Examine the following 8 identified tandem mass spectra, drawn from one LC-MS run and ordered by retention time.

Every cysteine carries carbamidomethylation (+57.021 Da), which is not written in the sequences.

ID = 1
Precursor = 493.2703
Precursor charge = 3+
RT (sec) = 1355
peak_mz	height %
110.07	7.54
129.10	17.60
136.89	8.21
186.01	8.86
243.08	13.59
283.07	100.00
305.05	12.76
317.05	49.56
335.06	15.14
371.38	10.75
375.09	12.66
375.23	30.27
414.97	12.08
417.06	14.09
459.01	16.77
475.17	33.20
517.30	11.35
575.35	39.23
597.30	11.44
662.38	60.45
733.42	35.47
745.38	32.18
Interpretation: KLGGSSSQASSLVTR (prob. 0.90)
Chemical formula: C60H108N20O23
Fragment assignments:
- y3+, 375.23
- y5+, 575.35
- y6+, 662.38
- y7+, 733.42
- b8+, 745.38

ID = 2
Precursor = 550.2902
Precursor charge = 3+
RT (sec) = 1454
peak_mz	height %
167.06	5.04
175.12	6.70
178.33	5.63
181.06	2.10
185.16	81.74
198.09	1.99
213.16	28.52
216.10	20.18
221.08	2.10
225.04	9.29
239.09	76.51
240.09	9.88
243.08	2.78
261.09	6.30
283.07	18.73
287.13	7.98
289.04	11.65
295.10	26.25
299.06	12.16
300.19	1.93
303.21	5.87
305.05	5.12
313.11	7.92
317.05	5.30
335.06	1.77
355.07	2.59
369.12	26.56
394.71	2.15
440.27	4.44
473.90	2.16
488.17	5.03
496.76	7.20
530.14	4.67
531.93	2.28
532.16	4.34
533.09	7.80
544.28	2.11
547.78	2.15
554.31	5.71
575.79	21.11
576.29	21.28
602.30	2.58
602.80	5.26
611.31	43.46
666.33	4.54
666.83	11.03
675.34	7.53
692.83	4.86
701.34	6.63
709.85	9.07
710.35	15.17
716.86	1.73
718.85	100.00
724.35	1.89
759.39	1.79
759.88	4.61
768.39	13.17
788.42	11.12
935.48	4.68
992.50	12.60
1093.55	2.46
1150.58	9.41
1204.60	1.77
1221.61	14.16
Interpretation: LVSQAGTGFSFNHKR (prob. 0.99)
Chemical formula: C73H113N23O21
Fragment assignments:
- y1+, 175.12
- y2+, 303.21
- y3+, 440.27
- y4+, 554.31
- y6+, 788.42
- y6++, 394.71
- y7+, 935.48
- y8+, 992.50
- y8++, 496.76
- y9+, 1093.55
- y10+, 1150.58
- y10++, 575.79
- y11+, 1221.61
- y11++, 611.31
- y12++, 675.34
- y13++, 718.85
- y14++, 768.39
- b2+, 213.16
- b3+, 300.19
- y11-H2O++, 602.30
- y12-H2O++, 666.33
- y12-NH3++, 666.83
- y13-H2O++, 709.85
- y13-NH3++, 710.35
- y14-H2O++, 759.39
- y14-NH3++, 759.88
- a2+, 185.16
- parent-H2O+++, 544.28
- SQ-H2O internal, 198.09
- SQ internal, 216.10
- SQA internal, 287.13
- y10++ isotope, 576.29

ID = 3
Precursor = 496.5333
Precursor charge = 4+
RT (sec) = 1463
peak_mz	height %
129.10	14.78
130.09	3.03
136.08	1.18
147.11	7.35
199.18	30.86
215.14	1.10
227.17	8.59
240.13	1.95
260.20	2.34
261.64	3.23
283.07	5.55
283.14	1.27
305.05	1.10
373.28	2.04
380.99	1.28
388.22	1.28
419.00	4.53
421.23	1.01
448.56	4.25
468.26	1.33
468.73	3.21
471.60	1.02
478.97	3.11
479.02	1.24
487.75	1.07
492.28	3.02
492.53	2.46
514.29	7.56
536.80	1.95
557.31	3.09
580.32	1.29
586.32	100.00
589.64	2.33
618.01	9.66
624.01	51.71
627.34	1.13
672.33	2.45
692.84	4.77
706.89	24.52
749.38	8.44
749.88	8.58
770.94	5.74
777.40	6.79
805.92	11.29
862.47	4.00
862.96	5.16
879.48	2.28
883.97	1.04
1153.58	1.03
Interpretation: LLSEKPKDRPETSEILK (prob. 0.99)
Chemical formula: C87H151N23O29
Fragment assignments:
- y1+, 147.11
- y2+, 260.20
- y3+, 373.28
- y9++, 536.80
- y12++, 706.89
- y12+++, 471.60
- y13++, 770.94
- y13+++, 514.29
- y14+++, 557.31
- y15+++, 586.32
- y16+++, 624.01
- y16++++, 468.26
- b2+, 227.17
- b14++, 805.92
- b15++, 862.47
- y1-H2O+, 129.10
- y1-NH3+, 130.09
- a2+, 199.18
- parent-NH3++++, 492.28
- parent-NH3++++ isotope, 492.53
- b15++ isotope, 862.96

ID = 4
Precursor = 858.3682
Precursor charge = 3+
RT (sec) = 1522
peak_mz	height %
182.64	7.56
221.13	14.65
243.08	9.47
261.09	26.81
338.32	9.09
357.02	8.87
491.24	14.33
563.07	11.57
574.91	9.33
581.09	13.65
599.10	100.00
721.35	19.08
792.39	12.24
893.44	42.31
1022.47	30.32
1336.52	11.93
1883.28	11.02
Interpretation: TFCSQHTDSSGQSQETAMVTNEK (prob. 0.90)
Chemical formula: C102H161N31O43S2
Fragment assignments:
- y4+, 491.24
- y6+, 721.35
- y7+, 792.39
- y8+, 893.44
- y9+, 1022.47
- b12+, 1336.52
- a2+, 221.13

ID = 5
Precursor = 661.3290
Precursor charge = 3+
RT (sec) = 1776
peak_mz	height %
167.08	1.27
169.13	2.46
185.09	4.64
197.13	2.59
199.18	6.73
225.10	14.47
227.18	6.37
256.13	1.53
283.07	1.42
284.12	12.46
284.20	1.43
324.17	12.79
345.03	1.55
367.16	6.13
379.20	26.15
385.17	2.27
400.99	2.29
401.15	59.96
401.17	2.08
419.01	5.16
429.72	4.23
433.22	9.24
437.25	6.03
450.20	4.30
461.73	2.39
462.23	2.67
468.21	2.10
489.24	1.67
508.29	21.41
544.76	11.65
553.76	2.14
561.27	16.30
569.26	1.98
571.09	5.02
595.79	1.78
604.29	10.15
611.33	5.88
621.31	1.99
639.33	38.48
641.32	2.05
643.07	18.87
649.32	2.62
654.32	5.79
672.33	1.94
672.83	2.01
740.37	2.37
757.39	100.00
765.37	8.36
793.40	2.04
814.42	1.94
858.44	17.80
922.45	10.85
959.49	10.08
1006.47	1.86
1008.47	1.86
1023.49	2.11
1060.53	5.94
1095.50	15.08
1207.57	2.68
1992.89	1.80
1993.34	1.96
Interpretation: SHVLAMPGETTTPVQGSNR (prob. 0.99)
Chemical formula: C82H136N26O29S
Fragment assignments:
- y4+, 433.22
- y5+, 561.27
- y7+, 757.39
- y7++, 379.20
- y8+, 858.44
- y8++, 429.72
- y9+, 959.49
- y10+, 1060.53
- y13++, 672.33
- b2+, 225.10
- b3+, 324.17
- b4+, 437.25
- b5+, 508.29
- b6+, 639.33
- b8+, 793.40
- b9+, 922.45
- b9++, 461.73
- b10+, 1023.49
- y7-NH3+, 740.37
- b6-H2O+, 621.31
- b11-H2O++, 553.76
- b12-H2O+, 1207.57
- b12-H2O++, 604.29
- a6+, 611.33
- PV-CO internal, 169.13
- PV internal, 197.13
- PGE internal, 284.12
- VLA internal, 284.20
- PGET internal, 385.17
- b9++ isotope, 462.23
- y13++ isotope, 672.83

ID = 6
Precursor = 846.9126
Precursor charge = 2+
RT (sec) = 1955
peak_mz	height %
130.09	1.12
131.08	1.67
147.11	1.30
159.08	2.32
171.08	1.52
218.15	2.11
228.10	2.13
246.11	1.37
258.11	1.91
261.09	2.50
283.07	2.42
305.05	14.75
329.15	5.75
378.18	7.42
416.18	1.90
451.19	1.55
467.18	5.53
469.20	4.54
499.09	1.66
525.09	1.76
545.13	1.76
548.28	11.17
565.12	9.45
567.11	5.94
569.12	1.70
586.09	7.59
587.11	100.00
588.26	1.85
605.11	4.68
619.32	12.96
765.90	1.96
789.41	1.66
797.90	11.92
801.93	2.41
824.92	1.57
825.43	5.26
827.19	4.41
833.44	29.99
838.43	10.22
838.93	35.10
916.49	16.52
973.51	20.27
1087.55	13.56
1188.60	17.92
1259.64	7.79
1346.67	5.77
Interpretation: SASTSATNGPSLAGLCAK (prob. 0.99)
Chemical formula: C68H117N21O27S
Fragment assignments:
- y1+, 147.11
- y2+, 218.15
- y3+, 378.18
- y5+, 548.28
- y6+, 619.32
- y9+, 916.49
- y10+, 973.51
- y11+, 1087.55
- y12+, 1188.60
- y13+, 1259.64
- y14+, 1346.67
- b2+, 159.08
- b3+, 246.11
- y1-NH3+, 130.09
- b3-H2O+, 228.10
- b4-H2O+, 329.15
- b5-H2O+, 416.18
- b7-H2O+, 588.26
- a2+, 131.08

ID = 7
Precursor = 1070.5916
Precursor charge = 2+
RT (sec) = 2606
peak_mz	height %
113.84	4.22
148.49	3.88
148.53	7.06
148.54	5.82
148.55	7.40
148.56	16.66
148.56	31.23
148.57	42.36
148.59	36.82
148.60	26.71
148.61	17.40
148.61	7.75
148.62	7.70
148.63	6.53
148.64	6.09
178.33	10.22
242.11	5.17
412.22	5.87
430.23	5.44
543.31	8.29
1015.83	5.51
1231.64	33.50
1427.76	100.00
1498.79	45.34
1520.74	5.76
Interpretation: AVSTALVAPVPAPNSTVYQVR (prob. 0.90)
Chemical formula: C96H158N26O29
Fragment assignments:
- y11+, 1231.64
- y13+, 1427.76
- y14+, 1498.79
- b5+, 430.23
- b6+, 543.31
- b5-H2O+, 412.22

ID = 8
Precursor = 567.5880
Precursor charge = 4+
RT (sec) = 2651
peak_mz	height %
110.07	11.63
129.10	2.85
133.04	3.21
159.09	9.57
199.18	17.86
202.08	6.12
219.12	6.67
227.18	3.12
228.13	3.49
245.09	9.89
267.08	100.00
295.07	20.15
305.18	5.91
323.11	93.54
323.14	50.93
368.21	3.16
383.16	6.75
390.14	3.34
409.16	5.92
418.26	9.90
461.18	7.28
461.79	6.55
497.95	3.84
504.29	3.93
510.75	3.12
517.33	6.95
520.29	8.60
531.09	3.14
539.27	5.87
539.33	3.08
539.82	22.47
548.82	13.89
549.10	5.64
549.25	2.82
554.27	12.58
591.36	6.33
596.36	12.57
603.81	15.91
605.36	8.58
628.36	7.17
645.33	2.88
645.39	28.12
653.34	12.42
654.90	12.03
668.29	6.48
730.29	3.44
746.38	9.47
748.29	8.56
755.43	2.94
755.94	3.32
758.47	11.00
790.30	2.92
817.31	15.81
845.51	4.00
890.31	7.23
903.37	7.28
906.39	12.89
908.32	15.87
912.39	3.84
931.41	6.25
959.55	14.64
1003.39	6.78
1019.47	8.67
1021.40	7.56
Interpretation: KVAKVEPAVSSIVNSIQVLASK (prob. 0.90)
Chemical formula: C101H179N27O31
Fragment assignments:
- y3+, 305.18
- y4+, 418.26
- y5+, 517.33
- y6+, 645.39
- y7+, 758.47
- y8+, 845.51
- y9+, 959.55
- b9++, 461.79
- b11++, 548.82
- b12++, 605.36
- b13++, 654.90
- b15++, 755.43
- y1-H2O+, 129.10
- y6-NH3+, 628.36
- b11-H2O++, 539.82
- b12-H2O++, 596.36
- b15++ isotope, 755.94

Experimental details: The digestion used trypsin. For these measurements the instrument was Orbitrap Fusion Lumos and fragmentation was done by HCD.